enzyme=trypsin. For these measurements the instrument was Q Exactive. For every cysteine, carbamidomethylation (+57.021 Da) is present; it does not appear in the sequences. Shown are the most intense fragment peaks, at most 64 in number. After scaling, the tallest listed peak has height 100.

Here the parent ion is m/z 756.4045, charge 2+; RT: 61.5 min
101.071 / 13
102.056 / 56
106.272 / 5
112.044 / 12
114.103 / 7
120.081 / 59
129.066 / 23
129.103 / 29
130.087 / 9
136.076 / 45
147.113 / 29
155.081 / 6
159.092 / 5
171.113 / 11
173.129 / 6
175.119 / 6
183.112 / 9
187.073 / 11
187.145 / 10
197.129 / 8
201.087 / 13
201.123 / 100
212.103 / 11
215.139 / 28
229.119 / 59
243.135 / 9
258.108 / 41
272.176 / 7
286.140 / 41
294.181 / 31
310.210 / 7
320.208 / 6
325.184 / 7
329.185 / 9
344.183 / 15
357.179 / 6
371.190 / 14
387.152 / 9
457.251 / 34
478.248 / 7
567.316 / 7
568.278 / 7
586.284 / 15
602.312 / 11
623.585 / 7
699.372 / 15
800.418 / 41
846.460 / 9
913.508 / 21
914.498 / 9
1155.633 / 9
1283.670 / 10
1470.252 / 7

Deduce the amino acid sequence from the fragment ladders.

Precursor m/z 756.4045, charge 2+, neutral mass 1510.794 Da.

From a start of water plus a proton (19.018), the y ions read from the C-terminal end:
y1 147.113: +128.095 = K
y2 294.181: +147.068 = F
y3 457.251: +163.070 = Y
y4 586.284: +129.033 = E
y5 699.372: +113.088 = L/I
y6 800.418: +101.046 = T
y7 913.508: +113.090 = L/I
y9 1155.633: +242.125 = a gap that could be E + L/I, or K + N
Step from the last y ion to MH+: 356.17 = an unassigned stretch

b series, reading in from the N-terminus, initial value a proton (1.007):
b2 229.119: +228.112 = a gap that could be D + L/I, or E + V, or M + P
b3 286.140: +57.021 = G
b4 357.179: +71.039 = A

So far the sequence reads <228.112>GA<242.125>LTLEYFK, with masses in place of the unread parts. Read L as L or I.

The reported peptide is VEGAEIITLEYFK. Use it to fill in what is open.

The gap of 228.112 is VE, calculated 228.111.
The gap of 242.125 is EI, calculated 242.127.
Its calculated mass is 1510.792 Da, and the precursor gives 1510.794.

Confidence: 0.99
Ions assigned:
- 101.071: GA-CO internal
- 102.056: imm(E)
- 120.081: imm(F)
- 129.066: GA internal
- 129.103: y1-H2O
- 130.087: y1-NH3
- 136.076: imm(Y)
- 147.113: y1
- 187.073: EG internal
- 187.145: IT-CO internal
- 197.129: IT-H2O internal
- 201.087: AE internal
- 201.123: a2
- 215.139: IT internal
- 229.119: b2
- 243.135: EI internal
- 258.108: EGA internal
- 286.140: b3
- 294.181: y2
- 329.185: a4
- 344.183: TLE internal
- 357.179: b4
- 371.190: GAEI internal
- 387.152: EGAE internal
- 457.251: y3
- 568.278: y4-H2O
- 586.284: y4
- 699.372: y5
- 800.418: y6
- 913.508: y7
- 1155.633: y9